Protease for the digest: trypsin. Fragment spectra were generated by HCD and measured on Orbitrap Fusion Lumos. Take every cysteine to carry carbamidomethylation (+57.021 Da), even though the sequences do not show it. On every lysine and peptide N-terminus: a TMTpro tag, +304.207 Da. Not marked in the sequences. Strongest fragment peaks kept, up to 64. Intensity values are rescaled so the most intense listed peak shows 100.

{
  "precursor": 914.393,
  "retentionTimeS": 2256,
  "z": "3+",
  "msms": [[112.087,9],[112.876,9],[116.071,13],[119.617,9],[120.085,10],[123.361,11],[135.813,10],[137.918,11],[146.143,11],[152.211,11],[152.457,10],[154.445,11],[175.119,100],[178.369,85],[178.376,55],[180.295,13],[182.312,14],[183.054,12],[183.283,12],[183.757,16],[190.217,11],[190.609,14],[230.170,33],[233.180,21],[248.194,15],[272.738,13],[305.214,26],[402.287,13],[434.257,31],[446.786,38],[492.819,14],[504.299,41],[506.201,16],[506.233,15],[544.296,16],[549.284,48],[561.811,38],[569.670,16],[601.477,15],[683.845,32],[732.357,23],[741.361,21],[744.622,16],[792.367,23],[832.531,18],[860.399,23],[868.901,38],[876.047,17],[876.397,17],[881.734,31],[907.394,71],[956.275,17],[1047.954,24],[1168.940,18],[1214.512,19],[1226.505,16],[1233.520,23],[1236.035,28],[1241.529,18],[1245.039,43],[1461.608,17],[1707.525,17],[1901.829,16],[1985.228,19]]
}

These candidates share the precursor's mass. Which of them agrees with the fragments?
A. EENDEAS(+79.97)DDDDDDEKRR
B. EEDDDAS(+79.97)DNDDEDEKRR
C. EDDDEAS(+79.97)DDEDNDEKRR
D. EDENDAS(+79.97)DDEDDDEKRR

The answer is D, EDENDAS(+79.97)DDEDDDEKRR.

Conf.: 99%
Marked peaks: 112.087: immonium R-NH3, 175.119: y1, 305.214: whole tag, 434.257: b1, 446.786: y4²⁺, 504.299: y5²⁺, 549.284: b2, 561.811: y6²⁺, 683.845: y8²⁺, 732.357: y9-H2O²⁺, 741.361: y9²⁺, 792.367: b4, 868.901: y12-H3PO4²⁺, 881.734: parent-H3PO4³⁺, 907.394: b5, 1047.954: y15-H3PO4²⁺